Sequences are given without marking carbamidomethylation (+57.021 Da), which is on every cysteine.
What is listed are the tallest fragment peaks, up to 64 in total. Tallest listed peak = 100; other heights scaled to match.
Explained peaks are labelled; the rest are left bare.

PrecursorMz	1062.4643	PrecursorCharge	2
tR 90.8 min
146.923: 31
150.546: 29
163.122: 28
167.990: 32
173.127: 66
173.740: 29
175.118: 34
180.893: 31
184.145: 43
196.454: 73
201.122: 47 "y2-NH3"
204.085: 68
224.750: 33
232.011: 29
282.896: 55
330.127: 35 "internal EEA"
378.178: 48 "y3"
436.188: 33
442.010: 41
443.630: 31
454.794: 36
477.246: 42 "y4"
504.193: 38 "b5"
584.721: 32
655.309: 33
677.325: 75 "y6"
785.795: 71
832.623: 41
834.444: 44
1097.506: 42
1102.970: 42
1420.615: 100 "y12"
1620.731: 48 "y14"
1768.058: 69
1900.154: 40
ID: SSEEASIDQEEIEAEVCAK (fairly high, 90%)
PTMs: only the fixed ones; Elemental formula: C85H138N22O39S; Theoretical neutral mass: 2122.9212 Da; Intensity explained: 28%; Bonds covered: 5 of 18; Protein: Alpha-2-macroglobulin-like (LOC115574604, A0A671U9S6); Location: 225-243; Measured neutral mass: 2122.914 Da; Stretches of unproven order: S1-A5, S6-I7, D8-E13, A14-E15, C17-K19

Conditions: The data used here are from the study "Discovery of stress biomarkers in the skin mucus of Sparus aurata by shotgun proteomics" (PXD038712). Source species: Sparus aurata. Recorded for this sample: material: skin mucus; treatment: repeated net-handling. Digestion of the proteins employed trypsin. Acquisition was done on Q Exactive.